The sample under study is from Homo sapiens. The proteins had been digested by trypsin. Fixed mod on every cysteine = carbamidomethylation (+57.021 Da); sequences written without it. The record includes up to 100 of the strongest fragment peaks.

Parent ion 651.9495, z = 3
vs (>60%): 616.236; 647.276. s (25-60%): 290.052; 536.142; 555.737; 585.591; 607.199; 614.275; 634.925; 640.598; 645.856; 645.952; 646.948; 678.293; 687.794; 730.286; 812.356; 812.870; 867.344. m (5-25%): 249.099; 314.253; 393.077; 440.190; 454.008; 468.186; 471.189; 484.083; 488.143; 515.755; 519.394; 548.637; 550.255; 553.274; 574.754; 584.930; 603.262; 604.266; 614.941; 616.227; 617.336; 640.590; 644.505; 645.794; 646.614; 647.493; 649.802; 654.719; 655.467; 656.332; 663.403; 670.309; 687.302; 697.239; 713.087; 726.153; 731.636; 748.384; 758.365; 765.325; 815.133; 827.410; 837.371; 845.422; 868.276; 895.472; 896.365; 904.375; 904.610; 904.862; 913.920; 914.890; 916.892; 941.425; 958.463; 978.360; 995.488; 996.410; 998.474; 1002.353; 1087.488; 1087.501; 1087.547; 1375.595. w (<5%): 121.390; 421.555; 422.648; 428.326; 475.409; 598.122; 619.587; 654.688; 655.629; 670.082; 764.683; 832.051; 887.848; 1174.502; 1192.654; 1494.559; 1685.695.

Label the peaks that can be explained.
y4 at 616.236 | precursor-H2O+++ at 645.952 | y5 at 730.286 | y6 at 867.344 | y12++ at 812.356 | y10-H2O++ at 678.293 | b14++ at 904.375 | y13+++ at 584.930 | b10-NH3++ at 604.266 | a4 at 440.190 | y10++ at 687.302 | b4 at 468.186 | b8-NH3 at 941.425 | b8 at 958.463 | y7-H2O at 978.360 | b9 at 1087.501

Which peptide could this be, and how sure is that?
- NSEHITYLEHNPY[Phospho]EK - almost certain, 98%